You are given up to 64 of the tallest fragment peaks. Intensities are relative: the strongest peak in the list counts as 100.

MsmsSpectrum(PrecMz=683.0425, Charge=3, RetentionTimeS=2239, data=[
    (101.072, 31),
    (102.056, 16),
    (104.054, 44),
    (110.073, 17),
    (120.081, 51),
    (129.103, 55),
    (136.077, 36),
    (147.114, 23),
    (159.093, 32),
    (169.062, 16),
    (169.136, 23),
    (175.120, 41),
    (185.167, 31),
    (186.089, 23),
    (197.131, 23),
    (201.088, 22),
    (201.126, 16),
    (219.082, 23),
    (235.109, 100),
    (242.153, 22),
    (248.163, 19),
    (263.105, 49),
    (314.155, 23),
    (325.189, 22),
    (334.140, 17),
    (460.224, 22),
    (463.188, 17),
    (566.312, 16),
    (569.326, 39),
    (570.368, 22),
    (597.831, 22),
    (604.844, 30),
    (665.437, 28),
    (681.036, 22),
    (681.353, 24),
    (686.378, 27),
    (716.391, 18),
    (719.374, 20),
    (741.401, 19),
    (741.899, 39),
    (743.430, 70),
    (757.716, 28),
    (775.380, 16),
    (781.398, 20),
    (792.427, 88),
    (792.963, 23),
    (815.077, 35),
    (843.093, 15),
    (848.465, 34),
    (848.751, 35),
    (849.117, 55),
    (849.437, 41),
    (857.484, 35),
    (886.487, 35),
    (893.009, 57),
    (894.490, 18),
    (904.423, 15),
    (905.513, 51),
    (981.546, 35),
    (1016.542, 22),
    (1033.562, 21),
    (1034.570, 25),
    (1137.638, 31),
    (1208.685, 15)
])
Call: DFAEVPLRGEATLLTWTK, probability 90%
Modified residues: none | Formula: C94H147N23O28 | Calculated mass: 2046.0786 Da | Protein match: DUF35 OB-fold domain (DEACI_1606, A0A8S0VWJ8) | Residues: 31-48 | Species: Acididesulfobacillus acetoxydans | Observed mass: 2046.106 Da
Peak identities: {"Imm-E": 102.06, "Imm-F": 120.08, "y1-H2O": 129.10, "y1": 147.11, "Imm-W": 159.09, "a2": 235.11, "y2": 248.16, "b2": 263.11, "b3": 334.14, "b4": 463.19, "y13²⁺": 743.43, "y14²⁺": 792.96, "y15²⁺": 857.48, "y16²⁺": 893.01}
Likely co-fragmented peptide: VIDFGGWEMPVQYAGVIEEHKAVR, charge 4, m/z 683.35; its peaks: y1 175.12, b7 775.38, b8 904.42, y10 1137.64, y11 1208.69

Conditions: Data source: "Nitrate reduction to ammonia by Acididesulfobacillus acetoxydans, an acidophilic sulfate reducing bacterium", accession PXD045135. Derived from Acididesulfobacillus acetoxydans. Protease used: trypsin. MS instrument: Orbitrap Exploris 480 | fragmentation: HCD.